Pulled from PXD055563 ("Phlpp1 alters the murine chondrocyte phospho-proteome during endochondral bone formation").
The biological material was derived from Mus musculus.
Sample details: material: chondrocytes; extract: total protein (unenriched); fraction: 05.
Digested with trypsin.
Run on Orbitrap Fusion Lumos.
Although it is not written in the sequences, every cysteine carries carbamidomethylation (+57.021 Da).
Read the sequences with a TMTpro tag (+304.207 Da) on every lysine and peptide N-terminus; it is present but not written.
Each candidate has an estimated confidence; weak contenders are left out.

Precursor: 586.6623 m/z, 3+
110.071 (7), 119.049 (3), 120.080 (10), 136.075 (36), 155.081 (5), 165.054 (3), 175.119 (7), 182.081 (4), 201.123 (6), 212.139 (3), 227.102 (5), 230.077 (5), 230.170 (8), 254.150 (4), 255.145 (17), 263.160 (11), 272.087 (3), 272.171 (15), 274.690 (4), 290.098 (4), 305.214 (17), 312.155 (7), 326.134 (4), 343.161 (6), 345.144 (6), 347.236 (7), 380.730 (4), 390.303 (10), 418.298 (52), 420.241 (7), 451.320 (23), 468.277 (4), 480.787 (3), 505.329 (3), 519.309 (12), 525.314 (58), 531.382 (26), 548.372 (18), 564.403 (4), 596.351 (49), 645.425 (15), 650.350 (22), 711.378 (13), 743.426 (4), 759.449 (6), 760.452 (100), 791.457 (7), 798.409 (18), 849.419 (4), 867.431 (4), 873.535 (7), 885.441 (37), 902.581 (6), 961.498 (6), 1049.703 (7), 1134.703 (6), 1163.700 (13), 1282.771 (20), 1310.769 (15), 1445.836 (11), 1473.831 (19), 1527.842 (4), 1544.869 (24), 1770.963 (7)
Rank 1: ILNDLSSDAPGVPR
Match confidence: high
Alternative assignments: none in contention
Molecular formula: C70[13C]7H129N19[15N]2O25 | Monoisotopic mass: 1756.9644 Da | Bonds covered: 11 of 13 | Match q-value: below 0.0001 | Measured neutral mass: 1756.965 Da
Fragment assignments:
ion	m/z
PG internal	155.081
y1	175.119
LS internal	201.123
ND internal	230.077
PGV internal	254.150
y2-NH3	255.145
y5++	263.160
SSD-H2O internal	272.087
y2	272.171
SSD internal	290.098
cleaved tag	305.214
LND internal	343.161
a1	390.303
b1	418.298
y5	525.314
b2	531.382
y6	596.351
b3	645.425
y7	711.378
b4-NH3	743.426
b4	760.452
y8	798.409
y9-H2O	867.431
b5	873.535
y9	885.441